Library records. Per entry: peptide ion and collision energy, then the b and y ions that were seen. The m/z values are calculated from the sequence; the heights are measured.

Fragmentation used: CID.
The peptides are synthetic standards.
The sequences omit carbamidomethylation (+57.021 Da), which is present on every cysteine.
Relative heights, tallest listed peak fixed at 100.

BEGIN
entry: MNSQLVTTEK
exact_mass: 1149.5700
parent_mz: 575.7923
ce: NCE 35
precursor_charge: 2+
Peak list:
246.09   34 "b2"
276.16   5 "y2"
333.12   7 "b3"
377.20   30 "y3"
453.25   3 "y8++"
461.18   10 "b4"
478.25   80 "y4"
510.27   6 "y9++"
673.33   25 "b6"
690.40   42 "y6"
774.38   6 "b7"
818.46   22 "y7"
875.43   3 "b8"
905.49   100 "y8"
1004.47   5 "b9"
1019.54   23 "y9"
END

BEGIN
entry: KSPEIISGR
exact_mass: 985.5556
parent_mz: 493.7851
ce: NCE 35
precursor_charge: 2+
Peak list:
216.13   12 "b2"
319.17   7 "y3"
386.22   46 "y7++"
429.74   29 "y8++"
432.26   16 "y4"
545.34   14 "y5"
674.38   5 "y6"
771.44   100 "y7"
858.47   57 "y8"
END

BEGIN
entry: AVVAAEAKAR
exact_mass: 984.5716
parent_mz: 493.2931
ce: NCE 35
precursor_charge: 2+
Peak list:
171.11   13 "b2"
175.12   2 "y1"
246.16   7 "y2"
270.18   16 "b3"
287.67   1 "y5++"
323.19   11 "y6++"
341.22   8 "b4"
358.71   36 "y7++"
370.72   2 "b8++"
374.25   10 "y3"
408.24   100 "y8++"
412.26   5 "b5"
445.29   24 "y4"
457.77   9 "y9++"
541.30   4 "b6"
574.33   34 "y5"
612.34   4 "b7"
645.37   49 "y6"
716.40   54 "y7"
740.43   1 "b8"
811.47   3 "b9"
815.47   31 "y8"
END

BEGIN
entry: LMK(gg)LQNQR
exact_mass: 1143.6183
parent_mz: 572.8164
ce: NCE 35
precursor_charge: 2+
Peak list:
175.12   10 "y1"
245.13   4 "b2"
273.14   2 "y4++"
300.68   3 "b4++"
303.18   10 "y2"
417.22   39 "y3"
450.75   100 "y6++"
485.76   4 "b7++"
487.27   55 "b3"
516.27   45 "y7++"
545.28   58 "y4"
600.35   22 "b4"
658.36   68 "y5"
728.41   20 "b5"
842.46   6 "b6"
900.50   23 "y6"
970.51   11 "b7"
1031.54   2 "y7"
END

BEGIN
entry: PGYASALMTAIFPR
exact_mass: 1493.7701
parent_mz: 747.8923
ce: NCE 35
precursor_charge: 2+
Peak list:
272.17   17 "y2"
318.14   14 "b3"
389.18   21 "b4"
418.23   1 "y7++"
419.24   56 "y3"
474.77   1 "y8++"
476.21   11 "b5"
532.32   30 "y4"
547.25   16 "b6"
589.32   2 "y11++"
603.36   36 "y5"
660.34   35 "b7"
670.86   2 "y12++"
704.41   63 "y6"
791.38   21 "b8"
835.45   100 "y7"
892.42   14 "b9"
948.53   83 "y8"
963.46   15 "b10"
1019.57   41 "y9"
1076.54   47 "b11"
1106.60   62 "y10"
1177.64   21 "y11"
1223.61   19 "b12"
1320.67   2 "b13"
1340.70   5 "y12"
1397.72   3 "y13"
END

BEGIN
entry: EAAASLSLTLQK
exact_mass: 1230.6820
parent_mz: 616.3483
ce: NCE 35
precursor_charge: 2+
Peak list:
201.09   1 "b2"
272.12   3 "b3"
275.17   2 "y2"
343.16   2 "b4"
388.26   5 "y3"
430.19   3 "b5"
480.79   3 "y9++"
489.30   21 "y4"
516.31   8 "y10++"
543.28   10 "b6"
551.83   100 "y11++"
602.39   13 "y5"
630.31   2 "b7"
689.42   56 "y6"
743.39   5 "b8"
802.50   18 "y7"
844.44   3 "b9"
889.54   20 "y8"
960.57   7 "y9"
1031.61   5 "y10"
1085.58   3 "b11"
END

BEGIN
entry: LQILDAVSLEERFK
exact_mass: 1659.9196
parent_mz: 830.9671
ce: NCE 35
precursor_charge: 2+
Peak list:
242.15   13 "b2"
294.18   3 "y2"
355.23   19 "b3"
450.28   15 "y3"
454.75   2 "y7++"
468.32   4 "b4"
539.80   4 "y9++"
579.32   28 "y4"
583.34   11 "b5"
597.31   4 "y10++"
653.85   9 "y11++"
654.38   19 "b6"
684.38   5 "b12++"
708.37   32 "y5"
710.40   67 "y12++"
753.45   13 "b7"
757.91   2 "b13++"
774.43   13 "y13++"
821.45   33 "y6"
840.48   2 "b8"
908.48   100 "y7"
953.57   2 "b9"
1007.55   35 "y8"
1078.59   63 "y9"
1082.61   4 "b10"
1193.62   51 "y10"
1211.65   3 "b11"
1306.70   34 "y11"
1367.75   9 "b12"
1419.78   20 "y12"
1514.82   4 "b13"
END

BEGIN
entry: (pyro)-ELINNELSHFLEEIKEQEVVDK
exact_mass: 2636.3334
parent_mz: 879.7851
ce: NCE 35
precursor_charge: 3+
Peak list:
262.14   7 "y2"
338.21   4 "b3"
361.21   15 "y3"
452.25   3 "b4"
460.28   14 "y4"
487.76   15 "y8++"
544.30   23 "y9++"
566.29   12 "b5"
589.32   7 "y5"
590.29   5 "b10++"
608.82   19 "y10++"
646.84   4 "b11++"
673.35   10 "y11++"
695.34   47 "b6"
711.36   5 "b12++"
717.38   16 "y6"
729.89   20 "y12++"
775.88   2 "b13++"
803.42   22 "y13++"
808.42   10 "b7"
832.42   1 "b14++"
846.42   65 "y7"
871.95   14 "y14++"
896.47   1 "b15++"
915.47   81 "y15++"
960.99   13 "b16++"
972.01   100 "y16++"
974.52   51 "y8"
1025.02   4 "b17++"
1032.51   8 "b9"
1036.53   57 "y17++"
1087.60   11 "y9"
1089.54   20 "b18++"
1093.55   53 "y18++"
1139.07   8 "b19++"
1150.57   52 "y19++"
1179.58   22 "b10"
1188.61   8 "b20++"
1207.12   2 "y20++"
1216.64   10 "y10"
1246.12   43 "b21++"
1292.66   19 "b11"
1345.68   8 "y11"
1421.71   23 "b12"
1458.77   3 "y12"
1550.75   23 "b13"
1605.84   2 "y13"
1663.83   34 "b14"
1791.93   1 "b15"
END

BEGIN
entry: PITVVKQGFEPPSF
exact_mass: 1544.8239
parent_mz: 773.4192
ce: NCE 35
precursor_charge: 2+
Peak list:
253.12   2 "y2"
312.19   4 "b3"
350.17   12 "y3"
383.74   1 "b7++"
411.26   6 "b4"
412.26   1 "b8++"
447.22   100 "y4"
510.33   10 "b5"
568.29   1 "y10++"
576.27   3 "y5"
598.84   6 "b11++"
617.83   2 "y11++"
638.42   8 "b6"
647.36   4 "b12++"
668.35   5 "y12++"
690.88   22 "b13++"
723.33   2 "y6"
724.89   3 "y13++"
823.50   4 "b8"
908.41   11 "y8"
970.57   11 "b9"
1036.51   19 "y9"
1099.61   96 "b10"
1135.58   13 "y10"
1196.67   6 "b11"
1234.65   4 "y11"
1335.69   10 "y12"
END

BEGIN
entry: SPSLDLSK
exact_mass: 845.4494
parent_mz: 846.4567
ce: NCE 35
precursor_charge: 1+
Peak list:
272.12   3 "b3"
347.23   42 "y3"
385.21   11 "b4"
462.26   50 "y4"
500.24   95 "b5"
575.34   53 "y5"
613.32   73 "b6"
662.37   100 "y6"
700.35   48 "b7"
759.42   16 "y7"
END